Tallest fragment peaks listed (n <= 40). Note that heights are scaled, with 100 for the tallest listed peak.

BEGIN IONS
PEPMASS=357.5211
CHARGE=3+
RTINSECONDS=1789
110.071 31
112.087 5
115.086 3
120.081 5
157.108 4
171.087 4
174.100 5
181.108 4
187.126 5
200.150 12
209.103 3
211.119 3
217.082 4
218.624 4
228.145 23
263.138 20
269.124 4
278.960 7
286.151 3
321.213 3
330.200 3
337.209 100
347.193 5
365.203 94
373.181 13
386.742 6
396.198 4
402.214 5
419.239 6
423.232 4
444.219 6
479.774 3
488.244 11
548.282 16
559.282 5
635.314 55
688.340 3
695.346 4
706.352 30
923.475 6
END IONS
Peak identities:
263.138 → y2
419.239 → y3
548.282 → y4
635.314 → y5
706.352 → y6
228.145 → b2
365.203 → b3
218.624 → b4++
402.214 → y3-NH3
688.340 → y6-H2O
211.119 → b2-NH3
347.193 → b3-H2O
174.100 → b3-H2O++
396.198 → b7-NH3++
200.150 → a2
337.209 → a3
181.108 → internal AH-CO
209.103 → internal AH
217.082 → internal SE
286.151 → internal ER
373.181 → internal SER
444.219 → internal ASER
110.071 → H immonium
112.087 → R-NH3 immonium
120.081 → F immonium
Top candidate: RAHASERPF [0.99]
Theoretical neutral mass: 1069.5417 Da
Mass error: -0.2 ppm
Bonds covered: 6 of 8
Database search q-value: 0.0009
Taxon: Homo sapiens
Stretches of unproven order: R1-A2, P8-F9

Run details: The sample comes from Homo sapiens. Experimental condition: strain: CD4.221 HLA-C*03:03 transfectant; material: B cell line cells; treatment: HIV-1 NL4-3 infection; extract: HLA class I-bound peptides (W6/32 immunoprecipitation). A protease was not used on the sample before the peptides were measured. Mass spectrometer used: Orbitrap Fusion Lumos.